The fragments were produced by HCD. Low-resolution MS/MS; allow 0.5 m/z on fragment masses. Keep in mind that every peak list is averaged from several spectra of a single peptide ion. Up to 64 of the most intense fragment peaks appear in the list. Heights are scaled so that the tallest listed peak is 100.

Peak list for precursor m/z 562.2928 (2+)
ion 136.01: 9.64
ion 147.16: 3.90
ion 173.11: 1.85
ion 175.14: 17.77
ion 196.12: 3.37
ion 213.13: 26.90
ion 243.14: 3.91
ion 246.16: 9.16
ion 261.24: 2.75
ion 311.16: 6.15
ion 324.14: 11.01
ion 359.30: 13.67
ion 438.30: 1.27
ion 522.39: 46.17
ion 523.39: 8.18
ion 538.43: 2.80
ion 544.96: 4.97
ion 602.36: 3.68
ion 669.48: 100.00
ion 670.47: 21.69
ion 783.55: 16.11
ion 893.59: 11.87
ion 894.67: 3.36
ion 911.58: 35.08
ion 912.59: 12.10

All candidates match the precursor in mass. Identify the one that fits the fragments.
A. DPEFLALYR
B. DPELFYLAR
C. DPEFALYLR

B fits best. Matched b and y ions per candidate: 6 for A, 9 for B and 3 for C.

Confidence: high
Fragment ions: 136.01 [immonium Y] | 175.14 [y1] | 196.12 [b2-NH3] | 213.13 [b2] | 246.16 [y2] | 324.14 [b3-H2O] | 359.30 [y3] | 522.39 [y4] | 523.39 [y4 13C] | 602.36 [b5] | 669.48 [y5] | 670.47 [y5 13C] | 893.59 [y7-H2O] | 894.67 [y7-H2O 13C] | 911.58 [y7] | 912.59 [y7 13C]